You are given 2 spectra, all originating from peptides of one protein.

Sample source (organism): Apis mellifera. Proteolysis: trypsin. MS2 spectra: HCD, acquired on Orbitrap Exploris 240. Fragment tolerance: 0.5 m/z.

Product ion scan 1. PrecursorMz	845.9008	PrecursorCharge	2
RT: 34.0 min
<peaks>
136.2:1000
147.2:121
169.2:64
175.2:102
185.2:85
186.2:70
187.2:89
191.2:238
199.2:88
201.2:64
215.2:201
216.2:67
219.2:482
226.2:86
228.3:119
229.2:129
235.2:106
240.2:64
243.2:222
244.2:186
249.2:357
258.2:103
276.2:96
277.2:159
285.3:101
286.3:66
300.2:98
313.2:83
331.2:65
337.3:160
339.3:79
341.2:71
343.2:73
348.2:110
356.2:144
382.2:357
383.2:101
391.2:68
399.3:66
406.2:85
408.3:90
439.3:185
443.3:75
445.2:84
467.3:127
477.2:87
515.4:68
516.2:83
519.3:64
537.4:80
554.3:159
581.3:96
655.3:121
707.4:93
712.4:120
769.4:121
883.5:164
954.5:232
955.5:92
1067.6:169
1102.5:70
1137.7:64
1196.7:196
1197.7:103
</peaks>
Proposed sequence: FAYIELANNTDYEK (confident)
Fragment ions: 136.2 immonium Y; 147.2 y1; 191.2 a2; 201.2 b2-H2O; 219.2 b2; 258.2 y2-H2O; 276.2 y2; 382.2 b3; 383.2 b3 isotope; 439.3 y3; 467.3 a4; 537.4 y4-NH3; 554.3 y4; 655.3 y5; 769.4 y6; 883.5 y7; 954.5 y8; 955.5 y8 isotope; 1067.6 y9; 1137.7 b10; 1196.7 y10; 1197.7 y10 isotope

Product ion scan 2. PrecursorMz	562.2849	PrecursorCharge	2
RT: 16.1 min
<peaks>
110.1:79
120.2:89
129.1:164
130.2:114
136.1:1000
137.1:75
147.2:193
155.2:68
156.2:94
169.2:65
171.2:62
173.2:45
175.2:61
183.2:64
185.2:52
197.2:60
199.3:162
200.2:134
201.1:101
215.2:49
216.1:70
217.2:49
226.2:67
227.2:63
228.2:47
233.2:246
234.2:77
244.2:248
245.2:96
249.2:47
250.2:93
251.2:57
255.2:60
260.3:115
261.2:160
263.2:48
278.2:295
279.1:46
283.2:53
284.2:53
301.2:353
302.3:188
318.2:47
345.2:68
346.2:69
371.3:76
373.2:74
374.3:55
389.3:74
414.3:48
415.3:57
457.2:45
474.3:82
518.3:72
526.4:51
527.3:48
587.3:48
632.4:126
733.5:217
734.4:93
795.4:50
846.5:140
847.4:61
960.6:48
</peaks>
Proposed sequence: YNITNEELK (confident)
Fragment ions: 129.1 y1-H2O; 147.2 y1; 250.2 a2; 260.3 y2; 261.2 b2-NH3; 278.2 b2; 371.3 y3-H2O; 373.2 b3-H2O; 389.3 y3; 474.3 b4-H2O; 518.3 y4; 632.4 y5; 733.5 y6; 734.4 y6 isotope; 846.5 y7

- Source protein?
  Glutamic acid-rich protein-like (LOC113218556, A0A7M7MK91).

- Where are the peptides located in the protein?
  YNITNEELK (369-377), FAYIELANNTDYEK (403-416).

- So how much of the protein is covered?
  The peptides cover 23 of the 483 residues, i.e. 5%.